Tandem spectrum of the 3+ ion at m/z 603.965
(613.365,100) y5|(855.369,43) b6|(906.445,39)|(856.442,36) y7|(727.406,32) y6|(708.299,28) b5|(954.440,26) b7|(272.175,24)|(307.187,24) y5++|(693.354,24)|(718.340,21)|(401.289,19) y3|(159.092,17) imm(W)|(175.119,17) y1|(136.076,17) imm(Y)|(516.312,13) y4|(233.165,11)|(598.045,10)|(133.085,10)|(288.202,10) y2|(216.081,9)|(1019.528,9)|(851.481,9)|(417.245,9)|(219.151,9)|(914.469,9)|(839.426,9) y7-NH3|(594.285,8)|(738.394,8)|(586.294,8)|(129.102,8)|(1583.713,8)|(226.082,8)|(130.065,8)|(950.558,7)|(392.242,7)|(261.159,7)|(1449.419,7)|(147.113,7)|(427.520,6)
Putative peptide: KDWYDFVENPDILR (0.99)
Modifications: none
Formula: C84H120N20O25
Calculated monoisotopic mass: 1808.8733 Da
Bond coverage: 9 of 13
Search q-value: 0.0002
Measured neutral mass: 1808.873 Da
Order not fixed by the main ion series: K1-D5

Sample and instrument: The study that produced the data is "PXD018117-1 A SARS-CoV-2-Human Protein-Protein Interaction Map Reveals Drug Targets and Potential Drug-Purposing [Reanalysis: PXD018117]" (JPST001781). Enzyme used for proteolysis: trypsin. Instrument = Q Exactive Plus.